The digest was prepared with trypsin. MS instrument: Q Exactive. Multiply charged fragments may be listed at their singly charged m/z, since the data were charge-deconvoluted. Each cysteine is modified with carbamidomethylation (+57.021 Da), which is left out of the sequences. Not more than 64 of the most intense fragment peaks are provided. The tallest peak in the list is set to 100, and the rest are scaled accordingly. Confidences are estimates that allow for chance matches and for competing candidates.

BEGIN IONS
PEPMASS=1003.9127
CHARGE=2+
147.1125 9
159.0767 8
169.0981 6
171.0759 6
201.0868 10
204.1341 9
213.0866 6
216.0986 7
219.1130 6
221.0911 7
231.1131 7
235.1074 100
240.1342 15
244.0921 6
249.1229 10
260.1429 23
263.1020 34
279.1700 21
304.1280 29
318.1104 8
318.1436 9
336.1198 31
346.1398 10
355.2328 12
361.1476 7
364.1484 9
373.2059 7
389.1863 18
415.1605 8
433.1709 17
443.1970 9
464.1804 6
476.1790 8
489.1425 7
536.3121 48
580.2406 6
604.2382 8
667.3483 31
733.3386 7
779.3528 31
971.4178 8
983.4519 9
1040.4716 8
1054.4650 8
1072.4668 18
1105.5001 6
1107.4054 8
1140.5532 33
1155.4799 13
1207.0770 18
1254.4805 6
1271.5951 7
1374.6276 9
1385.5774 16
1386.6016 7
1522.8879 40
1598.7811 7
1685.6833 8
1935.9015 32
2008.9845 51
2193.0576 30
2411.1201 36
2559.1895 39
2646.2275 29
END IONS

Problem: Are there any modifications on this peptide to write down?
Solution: The answer is no.

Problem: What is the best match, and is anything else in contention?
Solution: GTYGDQTEDDEEMKEFL - secure

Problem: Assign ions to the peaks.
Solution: 279.1700 y2, 536.3121 y4, 667.3483 y5, 1155.4799 y9, 1385.5774 y11, 1685.6833 y14, 159.0767 b2, 304.1280 b3-H2O, 361.1476 b4-H2O, 476.1790 b5-H2O, 604.2382 b6-H2O, 336.1198 int YGD, 389.1863 int EMK, 464.1804 int YGDQ, 489.1425 int EDDE

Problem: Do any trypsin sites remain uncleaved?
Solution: 1, namely after K14.